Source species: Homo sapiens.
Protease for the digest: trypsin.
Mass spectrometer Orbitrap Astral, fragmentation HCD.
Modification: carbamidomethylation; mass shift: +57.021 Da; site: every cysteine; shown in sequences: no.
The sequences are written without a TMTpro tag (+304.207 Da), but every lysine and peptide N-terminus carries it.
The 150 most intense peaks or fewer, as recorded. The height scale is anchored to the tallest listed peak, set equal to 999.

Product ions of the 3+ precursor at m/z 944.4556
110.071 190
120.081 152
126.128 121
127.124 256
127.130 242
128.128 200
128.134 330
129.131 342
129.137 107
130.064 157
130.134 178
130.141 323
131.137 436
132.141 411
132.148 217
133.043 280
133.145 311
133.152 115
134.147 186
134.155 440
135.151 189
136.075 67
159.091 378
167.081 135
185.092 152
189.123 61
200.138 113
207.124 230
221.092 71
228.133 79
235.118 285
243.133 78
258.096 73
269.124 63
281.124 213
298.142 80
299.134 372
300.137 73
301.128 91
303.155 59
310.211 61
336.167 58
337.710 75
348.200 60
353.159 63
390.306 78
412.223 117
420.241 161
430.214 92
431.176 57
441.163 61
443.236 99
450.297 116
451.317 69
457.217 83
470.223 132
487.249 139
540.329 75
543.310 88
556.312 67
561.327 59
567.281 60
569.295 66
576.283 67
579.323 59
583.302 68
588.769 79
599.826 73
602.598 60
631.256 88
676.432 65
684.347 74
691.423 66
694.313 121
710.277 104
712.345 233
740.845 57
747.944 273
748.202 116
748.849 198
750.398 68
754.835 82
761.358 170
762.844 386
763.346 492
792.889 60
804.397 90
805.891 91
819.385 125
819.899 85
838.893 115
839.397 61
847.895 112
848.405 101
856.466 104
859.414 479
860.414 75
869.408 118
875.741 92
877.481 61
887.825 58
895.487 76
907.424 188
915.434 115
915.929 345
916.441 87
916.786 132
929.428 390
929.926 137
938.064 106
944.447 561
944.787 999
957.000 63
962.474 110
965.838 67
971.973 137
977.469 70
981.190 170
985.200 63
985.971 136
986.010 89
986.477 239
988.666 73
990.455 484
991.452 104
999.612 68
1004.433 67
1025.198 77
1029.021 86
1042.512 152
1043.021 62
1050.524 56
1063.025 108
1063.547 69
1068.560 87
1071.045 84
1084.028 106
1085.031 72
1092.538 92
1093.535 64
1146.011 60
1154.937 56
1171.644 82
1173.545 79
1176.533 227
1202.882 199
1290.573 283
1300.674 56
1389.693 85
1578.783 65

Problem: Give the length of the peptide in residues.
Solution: 21 residues in total.

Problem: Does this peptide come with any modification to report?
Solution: No modification to report.

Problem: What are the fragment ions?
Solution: 110.071 = imm H, 120.081 = imm F, 126.128 = reporter, 127.124 = reporter, 127.130 = reporter, 128.128 = reporter, 128.134 = reporter, 129.131 = reporter, 129.137 = reporter, 130.134 = reporter, 130.141 = reporter, 131.137 = reporter, 132.141 = reporter, 132.148 = reporter, 133.043 = imm C(cam), 133.145 = reporter, 133.152 = reporter, 134.147 = reporter, 134.155 = reporter, 135.151 = reporter, 136.075 = imm Y, 159.091 = imm W, 189.123 = y2, 281.124 = internal-PSN-H2O, 299.134 = internal-PSN, 300.137 = internal-PSN iso1, 348.200 = internal-PHL, 420.241 = b1, 470.223 = y5-NH3, 487.249 = y5, 583.302 = b2, 684.347 = a3, 712.345 = b3, 762.844 = b9++, 763.346 = b9++ iso1, 819.385 = b10++, 819.899 = y15-NH3++, 838.893 = b11-H2O++, 839.397 = b11-H2O++ iso1, 847.895 = b11++, 859.414 = b4, 860.414 = b4 iso1, 929.428 = b12++, 929.926 = b12++ iso1, 944.447 = precursor+++, 944.787 = precursor+++ iso1, 977.469 = b13-NH3++, 985.971 = b13++, 986.477 = b13++ iso1, 990.455 = b5, 991.452 = b5 iso1, 1042.512 = b14++, 1043.021 = b14++ iso1, 1084.028 = b15-H2O++, 1176.533 = b6, 1290.573 = b7

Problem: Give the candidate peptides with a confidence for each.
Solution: DYEFMWNPHLGYILTCPSNLG - confident

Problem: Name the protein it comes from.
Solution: Creatine kinase B-type (CKB, P12277), residues 268 to 288.